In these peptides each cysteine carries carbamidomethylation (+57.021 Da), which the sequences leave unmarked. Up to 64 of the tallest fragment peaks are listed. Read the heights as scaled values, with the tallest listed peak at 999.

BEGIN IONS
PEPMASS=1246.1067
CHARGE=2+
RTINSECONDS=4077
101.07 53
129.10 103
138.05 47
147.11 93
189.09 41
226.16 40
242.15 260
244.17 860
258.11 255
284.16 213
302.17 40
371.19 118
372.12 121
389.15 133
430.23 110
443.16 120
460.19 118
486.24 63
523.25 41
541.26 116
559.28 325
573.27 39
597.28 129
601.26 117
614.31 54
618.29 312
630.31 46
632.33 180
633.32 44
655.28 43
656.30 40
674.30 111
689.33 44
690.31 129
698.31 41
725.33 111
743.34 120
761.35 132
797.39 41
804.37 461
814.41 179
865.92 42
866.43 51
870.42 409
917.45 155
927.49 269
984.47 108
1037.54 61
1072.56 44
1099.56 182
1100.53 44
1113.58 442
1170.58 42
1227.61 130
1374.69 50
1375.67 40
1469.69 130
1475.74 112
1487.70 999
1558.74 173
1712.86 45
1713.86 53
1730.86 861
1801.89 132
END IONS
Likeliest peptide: STLQEMAPGTTFNPVIGDSSVDPK - 99%
Modifications: none
Precursor error: +1.6 ppm
Explained intensity: 62%
Stretches of unproven order: S1-T2, P8-T10, P14-V15, G17-D18, S19-D22
Peak identities: y(17) at 1730.86 | y(2) at 244.17 | y(8) at 804.37 | y(11) at 1113.58 | b(5) at 559.28 | internal PGTTFN at 618.29 | internal LQ at 242.15 | internal QE at 258.11 | b(3)-H2O at 284.16 | y(6) at 632.33 | y(9) at 917.45 | internal QEM at 389.15 | y(18) at 1801.89 | b(7) at 761.35 | y(12) at 1227.61 | b(6) at 690.31 | b(7)-H2O at 743.34 | internal LQE at 371.19 | internal QEMA at 460.19 | b(5)-H2O at 541.26 | y(14) at 1475.74 | b(4) at 430.23 | y(1)-H2O at 129.10 | y(1) at 147.11 | y(12)²⁺ at 614.31 | immonium Q at 101.07 | y(17)-NH3 at 1713.86 | y(17)²⁺ 13C at 866.43 | y(13) at 1374.69 | y(17)-H2O at 1712.86 | y(17)²⁺ at 865.92 | b(2) at 189.09 | y(2)-H2O at 226.16 | b(3) at 302.17

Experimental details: Taxon: Homo sapiens. Sample details: material: liver tissue; method: LC-MS/MS, Q Exactive HF. Fragmentation mode: HCD.